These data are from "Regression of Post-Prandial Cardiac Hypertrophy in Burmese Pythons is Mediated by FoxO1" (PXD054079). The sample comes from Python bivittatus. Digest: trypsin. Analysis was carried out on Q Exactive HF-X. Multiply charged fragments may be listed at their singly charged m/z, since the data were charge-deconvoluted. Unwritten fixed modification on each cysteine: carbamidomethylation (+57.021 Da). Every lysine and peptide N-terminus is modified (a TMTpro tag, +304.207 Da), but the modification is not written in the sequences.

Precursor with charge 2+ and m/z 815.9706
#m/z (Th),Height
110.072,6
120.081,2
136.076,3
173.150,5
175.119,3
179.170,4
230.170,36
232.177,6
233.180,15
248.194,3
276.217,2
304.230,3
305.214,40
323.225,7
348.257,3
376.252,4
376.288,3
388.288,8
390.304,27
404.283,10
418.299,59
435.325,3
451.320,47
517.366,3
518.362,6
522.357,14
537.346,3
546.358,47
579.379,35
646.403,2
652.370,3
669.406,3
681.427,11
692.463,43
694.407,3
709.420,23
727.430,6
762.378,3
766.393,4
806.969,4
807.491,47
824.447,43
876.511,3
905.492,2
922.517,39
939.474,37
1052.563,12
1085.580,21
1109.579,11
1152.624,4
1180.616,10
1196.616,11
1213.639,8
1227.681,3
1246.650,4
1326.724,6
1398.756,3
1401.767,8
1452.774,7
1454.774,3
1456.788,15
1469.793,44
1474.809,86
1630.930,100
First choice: LQYN[Deamidated]DLGAK 99%
Formula: C61[13C]14H121N13[15N]4O22; Mass error: +2.7 ppm; Bonds covered: 8 of 8; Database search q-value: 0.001; Source protein: Dystrophin-like (LOC103062955, A0A9F5MVI1); Residues whose order the peaks leave open: none
Assigned peaks: y1 at 451.320, y2 at 522.357, y3 at 579.379, y4 at 692.463, y5 at 807.491, y6 at 922.517, y7 at 1085.580, y8 at 1213.639, b1 at 418.299, b2 at 546.358, b3 at 709.420, b4 at 824.447, b5 at 939.474, b6 at 1052.563, b7 at 1109.579, b8 at 1180.616, y6-NH3 at 905.492, y8-NH3 at 1196.616, a1 at 390.304, a2 at 518.362, a3 at 681.427, a8 at 1152.624, parent-H2O²⁺ at 806.969, parent at 1630.930, imm Y at 136.076, cleaved tag at 305.214